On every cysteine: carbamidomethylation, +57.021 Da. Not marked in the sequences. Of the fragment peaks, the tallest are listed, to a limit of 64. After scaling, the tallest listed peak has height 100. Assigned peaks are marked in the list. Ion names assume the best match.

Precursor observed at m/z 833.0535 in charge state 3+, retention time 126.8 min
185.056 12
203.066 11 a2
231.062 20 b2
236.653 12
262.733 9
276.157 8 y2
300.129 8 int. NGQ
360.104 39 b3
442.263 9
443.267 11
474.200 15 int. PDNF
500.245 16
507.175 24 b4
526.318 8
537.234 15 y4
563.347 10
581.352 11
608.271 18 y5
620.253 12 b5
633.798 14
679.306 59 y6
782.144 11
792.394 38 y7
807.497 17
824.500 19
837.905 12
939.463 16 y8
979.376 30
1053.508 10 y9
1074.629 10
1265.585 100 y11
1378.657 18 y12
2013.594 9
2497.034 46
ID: DDEFLSNGQLLPDNFIAACTEK
ID confidence: secure, 99%
Could also be: n/a
Elemental formula: C108H165N27O39S | Calculated monoisotopic mass: 2496.1479 Da | Error: -3.7 ppm | Matched intensity: 61% | Bond coverage: 13 of 21 | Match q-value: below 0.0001 | Species: Rattus norvegicus | Observed mass: 2496.139 Da | Residues the ladder does not order: S6-L10, P12-D13, C19-T20, E21-K22

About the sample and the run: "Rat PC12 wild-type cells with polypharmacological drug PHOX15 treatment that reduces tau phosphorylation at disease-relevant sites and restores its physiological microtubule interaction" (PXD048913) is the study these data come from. Sample: Rattus norvegicus. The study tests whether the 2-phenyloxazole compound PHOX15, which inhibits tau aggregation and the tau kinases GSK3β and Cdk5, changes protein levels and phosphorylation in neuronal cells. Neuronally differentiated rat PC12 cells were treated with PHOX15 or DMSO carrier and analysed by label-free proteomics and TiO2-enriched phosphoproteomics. The protease used was trypsin. Acquisition was done on Q Exactive.